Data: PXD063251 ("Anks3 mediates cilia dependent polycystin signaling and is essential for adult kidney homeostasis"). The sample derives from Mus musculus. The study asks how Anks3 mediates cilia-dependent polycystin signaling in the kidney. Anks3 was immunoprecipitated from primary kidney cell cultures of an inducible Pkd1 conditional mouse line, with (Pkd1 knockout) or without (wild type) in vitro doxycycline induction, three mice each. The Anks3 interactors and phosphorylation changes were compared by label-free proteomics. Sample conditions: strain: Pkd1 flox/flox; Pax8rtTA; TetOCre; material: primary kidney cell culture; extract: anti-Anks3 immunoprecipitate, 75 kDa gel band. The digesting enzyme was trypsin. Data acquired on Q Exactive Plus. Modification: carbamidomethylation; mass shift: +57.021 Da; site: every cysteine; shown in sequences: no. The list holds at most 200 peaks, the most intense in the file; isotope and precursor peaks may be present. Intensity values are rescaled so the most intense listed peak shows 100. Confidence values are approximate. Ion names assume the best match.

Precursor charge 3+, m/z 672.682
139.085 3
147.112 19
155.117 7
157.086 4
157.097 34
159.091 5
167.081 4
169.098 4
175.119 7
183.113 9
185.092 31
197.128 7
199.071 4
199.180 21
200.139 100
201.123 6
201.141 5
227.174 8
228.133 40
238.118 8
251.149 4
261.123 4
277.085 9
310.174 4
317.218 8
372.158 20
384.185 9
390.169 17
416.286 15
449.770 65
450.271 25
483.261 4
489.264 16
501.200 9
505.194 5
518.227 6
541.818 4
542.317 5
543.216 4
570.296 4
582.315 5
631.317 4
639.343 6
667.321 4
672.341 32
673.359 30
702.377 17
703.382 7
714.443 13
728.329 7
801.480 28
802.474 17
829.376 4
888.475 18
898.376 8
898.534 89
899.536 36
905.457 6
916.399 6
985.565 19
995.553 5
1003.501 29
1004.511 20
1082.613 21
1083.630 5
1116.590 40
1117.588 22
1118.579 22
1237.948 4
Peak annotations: [(147.112, "y1 +K"), (317.218, "y3 +GL"), (416.286, "y4 +V"), (714.443, "y7 +AQV"), (801.480, "y8 +S"), (898.534, "y9 +P"), (449.770, "y9^2"), (985.565, "y10 +S"), (1082.613, "y11 +P"), (541.818, "y11^2"), (518.227, "b4"), (631.317, "b5 +L"), (372.158, "b3-NH3"), (501.200, "b4-NH3"), (728.329, "b6-H2O"), (829.376, "b7-H2O"), (916.399, "b8-H2O"), (384.185, "int. PSAQ"), (390.169, "int. LM[Oxidation]E"), (505.194, "int. M[Oxidation]ELD"), (450.271, "y9^2+i"), (542.317, "y11^2+i"), (899.536, "y9+i")]
Call: QLM[Oxidation]ELDTSPSPSAQVVGLK
Certainty: 0.99
Mods: oxidation on M3
Monoisotopic mass: 2015.0245 Da
Matched intensity: 40%
Backbone bonds with an ion: 10 of 18
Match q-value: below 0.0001
Likely interfering peptide: NILDSVNVAAAEK/2 at m/z 672.36, with b2 228.133, y5 489.264, y7 702.377, y9 888.475, y10 1003.501, y11 1116.590